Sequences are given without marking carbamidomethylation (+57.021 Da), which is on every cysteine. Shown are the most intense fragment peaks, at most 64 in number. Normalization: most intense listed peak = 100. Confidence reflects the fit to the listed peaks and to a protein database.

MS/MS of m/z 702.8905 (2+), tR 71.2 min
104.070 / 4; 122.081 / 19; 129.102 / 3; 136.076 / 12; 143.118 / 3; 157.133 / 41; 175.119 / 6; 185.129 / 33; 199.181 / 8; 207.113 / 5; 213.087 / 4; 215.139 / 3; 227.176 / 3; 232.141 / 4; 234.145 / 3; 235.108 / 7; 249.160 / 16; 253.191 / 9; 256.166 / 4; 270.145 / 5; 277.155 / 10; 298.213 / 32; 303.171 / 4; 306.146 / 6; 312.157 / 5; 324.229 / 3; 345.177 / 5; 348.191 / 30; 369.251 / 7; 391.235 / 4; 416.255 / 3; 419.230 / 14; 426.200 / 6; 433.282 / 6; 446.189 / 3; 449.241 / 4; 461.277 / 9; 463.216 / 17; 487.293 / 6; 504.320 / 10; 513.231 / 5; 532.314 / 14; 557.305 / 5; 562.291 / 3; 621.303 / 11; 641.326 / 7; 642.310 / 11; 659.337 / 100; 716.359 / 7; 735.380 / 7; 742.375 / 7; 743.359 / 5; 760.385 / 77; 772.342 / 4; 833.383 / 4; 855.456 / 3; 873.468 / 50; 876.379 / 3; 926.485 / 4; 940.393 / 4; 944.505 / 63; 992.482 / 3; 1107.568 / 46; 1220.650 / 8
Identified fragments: 659.337 (y6), 760.385 (y7), 944.505 (y9), 873.468 (y8), 1107.568 (y10), 157.133 (a2), 185.129 (b2), 298.213 (b3), 348.191 (y3), 463.216 (y4), 249.160 (internal LY-28), 532.314 (b5), 136.076 (immonium Y), 642.310 (y6-17), 504.320 (a5), 277.155 (internal LY), 461.277 (b4), 199.181 (internal LL-28), 1220.650 (y11), 235.108 (internal YA), 742.375 (y7-18), 641.326 (y6-18), 426.200 (internal PVDN), 433.282 (a4), 513.231 (internal PVDNS), 207.113 (internal YA-28), 312.157 (internal PVD), 743.359 (y7-17), 449.241 (internal YAIT), 855.456 (y8-18), 446.189 (y4-17), 227.176 (internal LL), 215.139 (internal IT), 129.102 (y1-18), 234.145 (y2)
Peptide call: ALLYAITPVDNSK (near certain, 99%)
Calculated mass: 1403.7660 Da
Mass error: +0.3 ppm
Explained intensity: 80%
Backbone bonds with an ion: 9 of 12
Order not shown by the fragments: A1-L2, P8-V9, S12-K13

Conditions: Organism of origin: Lathyrus oleraceus. Sample conditions: material: chloroplast membrane fraction; extract: sucrose gradient membrane fraction, in-gel tryptic digest. The protease here was trypsin. Instrument = Orbitrap Eclipse.